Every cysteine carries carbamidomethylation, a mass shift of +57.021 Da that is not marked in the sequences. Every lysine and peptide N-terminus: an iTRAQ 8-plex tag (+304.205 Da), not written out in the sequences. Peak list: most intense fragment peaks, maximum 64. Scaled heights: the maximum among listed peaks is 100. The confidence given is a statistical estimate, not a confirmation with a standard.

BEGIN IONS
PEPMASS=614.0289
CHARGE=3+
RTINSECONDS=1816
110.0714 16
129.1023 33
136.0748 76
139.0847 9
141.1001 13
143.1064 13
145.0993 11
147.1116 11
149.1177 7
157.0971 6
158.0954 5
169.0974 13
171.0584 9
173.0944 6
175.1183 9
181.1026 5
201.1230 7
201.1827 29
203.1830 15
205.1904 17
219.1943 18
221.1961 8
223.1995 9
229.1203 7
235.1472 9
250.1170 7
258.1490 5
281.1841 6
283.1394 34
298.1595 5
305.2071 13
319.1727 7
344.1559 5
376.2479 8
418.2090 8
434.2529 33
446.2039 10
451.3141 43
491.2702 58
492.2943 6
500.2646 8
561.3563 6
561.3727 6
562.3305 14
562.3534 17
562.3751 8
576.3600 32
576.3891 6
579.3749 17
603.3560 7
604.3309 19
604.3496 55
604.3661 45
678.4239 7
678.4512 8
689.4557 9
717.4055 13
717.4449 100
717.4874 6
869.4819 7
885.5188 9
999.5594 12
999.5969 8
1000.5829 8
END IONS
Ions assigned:
y1	451.3141
y2	579.3749
y3	678.4512
y7 2+	562.3305
b1	434.2529
b2	491.2702
b3	604.3661
b4	717.4449
b6	885.5188
b7	999.5594
y2-NH3	562.3534
a3	576.3600
int PA-CO	141.1001
int PA	169.0974
int PAN	283.1394
int PANY	446.2039
immonium Y	136.0748
Putative peptide: EGIIPANYVQK
Estimated probability: 0.99
Also possible: none close
Error: -3.6 ppm
Intensity explained: 51%
Backbone bonds with an ion: 9 of 10
Measured neutral mass: 1839.065 Da
Residues whose order the peaks leave open: P5-A6

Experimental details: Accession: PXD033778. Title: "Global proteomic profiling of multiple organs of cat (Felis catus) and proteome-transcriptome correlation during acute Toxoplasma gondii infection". The sample is from Felis catus. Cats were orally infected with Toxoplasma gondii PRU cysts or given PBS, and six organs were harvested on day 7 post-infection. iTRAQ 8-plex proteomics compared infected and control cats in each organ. Experimental condition: time: 7 days post-infection. Proteins were subjected to digestion with trypsin. What were the spectra measured on? TripleTOF 5600.